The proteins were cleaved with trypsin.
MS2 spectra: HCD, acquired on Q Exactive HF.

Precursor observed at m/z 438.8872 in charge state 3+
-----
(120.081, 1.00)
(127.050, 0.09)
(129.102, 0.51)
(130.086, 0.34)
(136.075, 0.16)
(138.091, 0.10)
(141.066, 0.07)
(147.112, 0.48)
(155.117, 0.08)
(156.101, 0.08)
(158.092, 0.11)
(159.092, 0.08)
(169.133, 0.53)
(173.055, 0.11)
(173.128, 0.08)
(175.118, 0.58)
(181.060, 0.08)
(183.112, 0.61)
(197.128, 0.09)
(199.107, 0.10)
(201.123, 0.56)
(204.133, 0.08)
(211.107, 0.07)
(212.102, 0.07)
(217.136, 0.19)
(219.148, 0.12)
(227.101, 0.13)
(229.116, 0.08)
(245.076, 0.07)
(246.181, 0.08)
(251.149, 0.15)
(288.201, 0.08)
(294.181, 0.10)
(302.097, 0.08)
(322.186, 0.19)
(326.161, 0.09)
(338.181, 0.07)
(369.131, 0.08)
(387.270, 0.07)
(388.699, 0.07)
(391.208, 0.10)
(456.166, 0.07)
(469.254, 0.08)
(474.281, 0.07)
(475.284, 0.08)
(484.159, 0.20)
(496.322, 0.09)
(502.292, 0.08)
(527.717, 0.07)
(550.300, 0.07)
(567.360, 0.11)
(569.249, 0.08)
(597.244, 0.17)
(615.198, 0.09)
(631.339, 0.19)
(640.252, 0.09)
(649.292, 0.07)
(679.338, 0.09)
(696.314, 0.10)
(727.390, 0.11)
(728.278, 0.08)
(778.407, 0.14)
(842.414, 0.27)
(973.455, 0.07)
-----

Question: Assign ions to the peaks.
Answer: y1 +K 147.112 | y2 +V 246.181 | y4 +HL 496.322 | y5 +A 567.360 | y6 +C(cam) 727.390 | y7 +D 842.414 | y8 +M 973.455 | b2 +EV 229.116 | y1-H2O 129.102 | y1-NH3 130.086 | b2-H2O 211.107 | a2 201.123 | int. AHL 322.186 | int. C(cam)AH 369.131 | int. DC(cam)AH 484.159

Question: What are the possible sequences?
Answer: EVLMDC(cam)AHLVK
Certainty: very strong

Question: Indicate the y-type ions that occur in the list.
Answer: y1, y2, y4, y5, y6, y7 and y8.

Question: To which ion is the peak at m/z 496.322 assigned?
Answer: The identity of the m/z 496.322 peak is y4: the last 4 residues (HLVK), charge 1+.

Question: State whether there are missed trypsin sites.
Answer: No site was missed.